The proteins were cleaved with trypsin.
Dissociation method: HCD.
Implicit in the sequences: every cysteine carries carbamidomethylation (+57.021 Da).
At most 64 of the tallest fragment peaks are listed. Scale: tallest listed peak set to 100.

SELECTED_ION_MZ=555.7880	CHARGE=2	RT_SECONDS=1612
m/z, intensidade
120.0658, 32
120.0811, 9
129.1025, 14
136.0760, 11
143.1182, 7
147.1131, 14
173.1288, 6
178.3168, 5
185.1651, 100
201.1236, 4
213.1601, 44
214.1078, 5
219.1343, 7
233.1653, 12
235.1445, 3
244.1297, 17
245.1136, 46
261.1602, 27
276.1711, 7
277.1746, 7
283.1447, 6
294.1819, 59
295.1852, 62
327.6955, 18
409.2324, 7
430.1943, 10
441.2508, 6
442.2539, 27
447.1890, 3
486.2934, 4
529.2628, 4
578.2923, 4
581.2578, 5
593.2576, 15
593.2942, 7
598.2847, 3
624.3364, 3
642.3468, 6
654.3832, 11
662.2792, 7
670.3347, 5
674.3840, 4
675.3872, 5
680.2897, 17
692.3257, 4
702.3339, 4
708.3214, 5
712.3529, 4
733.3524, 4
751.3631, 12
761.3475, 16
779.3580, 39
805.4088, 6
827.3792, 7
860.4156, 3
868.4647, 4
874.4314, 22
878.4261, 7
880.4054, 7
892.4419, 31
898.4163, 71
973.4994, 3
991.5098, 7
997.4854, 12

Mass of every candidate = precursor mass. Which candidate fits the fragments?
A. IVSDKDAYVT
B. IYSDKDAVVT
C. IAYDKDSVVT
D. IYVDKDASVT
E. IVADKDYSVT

Result: E, IVADKDYSVT.

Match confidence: very strong, 99%
Peaks accounted for: 120.0658 (y1+), 219.1343 (y2+), 712.3529 (y6+), 827.3792 (y7+), 898.4163 (y8+), 997.4854 (y9+), 213.1601 (b2+), 642.3468 (b6+), 805.4088 (b7+), 892.4419 (b8+), 991.5098 (b9+), 201.1236 (y2-H2O+), 880.4054 (y8-H2O+), 624.3364 (b6-H2O+), 874.4314 (b8-H2O+), 973.4994 (b9-H2O+), 185.1651 (a2+), 244.1297 (DK internal), 430.1943 (ADKD internal), 136.0760 (immonium Y)